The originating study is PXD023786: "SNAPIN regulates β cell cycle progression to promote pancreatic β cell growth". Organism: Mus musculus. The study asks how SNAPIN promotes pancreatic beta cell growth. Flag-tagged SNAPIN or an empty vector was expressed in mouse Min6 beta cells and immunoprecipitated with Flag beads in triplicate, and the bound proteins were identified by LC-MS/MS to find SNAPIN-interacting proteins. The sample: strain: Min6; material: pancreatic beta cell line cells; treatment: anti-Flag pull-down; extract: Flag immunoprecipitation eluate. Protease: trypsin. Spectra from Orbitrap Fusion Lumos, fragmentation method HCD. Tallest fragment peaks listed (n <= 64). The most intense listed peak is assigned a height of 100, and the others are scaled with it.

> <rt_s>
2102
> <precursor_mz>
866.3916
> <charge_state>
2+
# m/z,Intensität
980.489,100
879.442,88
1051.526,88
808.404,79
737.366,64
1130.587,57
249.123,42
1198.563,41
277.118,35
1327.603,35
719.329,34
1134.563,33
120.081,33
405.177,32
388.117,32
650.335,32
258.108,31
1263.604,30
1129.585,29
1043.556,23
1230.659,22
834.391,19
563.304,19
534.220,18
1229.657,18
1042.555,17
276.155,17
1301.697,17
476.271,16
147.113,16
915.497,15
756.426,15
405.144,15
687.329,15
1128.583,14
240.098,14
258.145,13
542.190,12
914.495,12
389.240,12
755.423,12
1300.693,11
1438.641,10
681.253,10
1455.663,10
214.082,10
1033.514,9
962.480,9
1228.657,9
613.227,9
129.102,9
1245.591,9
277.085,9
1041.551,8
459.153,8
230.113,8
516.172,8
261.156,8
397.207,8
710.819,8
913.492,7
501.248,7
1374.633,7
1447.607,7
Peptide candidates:
  FEQEM(ox)ATAASSSSLEK (confidence 99%)
Modifications: oxidation on M5; Elemental formula: C71H114N18O30S; Monoisotopic mass: 1730.7669 Da; Share of listed intensity explained: 70%; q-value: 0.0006; Observed mass: 1730.769 Da; Peptide ends: one end was not made by the enzyme
Peaks accounted for:
imm(F) 120.081
y1-H2O 129.102
y1 147.113
internal AAS 230.113
internal EQ-H2O 240.098
a2 249.123
internal EQ 258.108
y2-H2O 258.145
y2 276.155
internal EM(ox) 277.085
b2 277.118
y3 389.240
internal QEM(ox) 405.144
b3 405.177
y4 476.271
b4 534.220
y5 563.304
y6 650.335
b5 681.253
y14-H2O++ 719.329
y7 737.366
y8 808.404
precursor-CH4SO++ 834.391
y9 879.442
y10-H2O 962.480
y10 980.489
y11-H2O 1033.514
y11 1051.526
y12-CH4SO 1134.563
y12 1198.563
y13-CH4SO 1263.604
y13 1327.603
y14 1455.663